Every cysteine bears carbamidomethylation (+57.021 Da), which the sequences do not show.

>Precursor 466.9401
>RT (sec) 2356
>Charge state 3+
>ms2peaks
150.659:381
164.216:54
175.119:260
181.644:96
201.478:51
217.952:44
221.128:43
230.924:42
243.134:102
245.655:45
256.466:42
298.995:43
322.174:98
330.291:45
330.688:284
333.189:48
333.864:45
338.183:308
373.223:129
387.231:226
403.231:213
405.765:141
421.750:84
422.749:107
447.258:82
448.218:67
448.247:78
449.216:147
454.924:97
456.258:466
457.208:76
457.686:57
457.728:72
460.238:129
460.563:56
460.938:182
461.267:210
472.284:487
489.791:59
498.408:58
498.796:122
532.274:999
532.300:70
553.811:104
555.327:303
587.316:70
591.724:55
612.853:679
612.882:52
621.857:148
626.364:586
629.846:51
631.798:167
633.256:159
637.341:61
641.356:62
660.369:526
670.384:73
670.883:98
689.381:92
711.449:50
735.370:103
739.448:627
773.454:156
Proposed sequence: RGIEVALKELDR
Conf.: 99%
Other possibilities: none in contention
Precursor mass error: -0.4 ppm
Matched intensity: 65%
Precursor neutral mass: 1397.798 Da
Identified fragments:
* 175.12 = y1
* 403.23 = y3
* 532.27 = y4
* 660.37 = y5
* 330.69 = y5^2
* 773.45 = y6
* 387.23 = y6^2
* 422.75 = y7^2
* 472.28 = y8^2
* 621.86 = y11^2
* 456.26 = b4
* 555.33 = b5
* 626.36 = b6
* 739.45 = b7
* 498.80 = b9^2
* 612.85 = b11^2
* 322.17 = y5-17^2
* 489.79 = b9-18^2
* 711.45 = a7
* 460.94 = p-18^3
* 461.27 = p-17^3
* 243.13 = internal IE

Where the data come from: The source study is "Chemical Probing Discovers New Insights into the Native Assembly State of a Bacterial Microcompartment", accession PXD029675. The analysed material came from Salmonella enterica subsp. enterica serovar Typhimurium str. LT2. Proteins were subjected to digestion with trypsin. The mass spectrometer used was Orbitrap Fusion Lumos, with CID as the fragmentation method.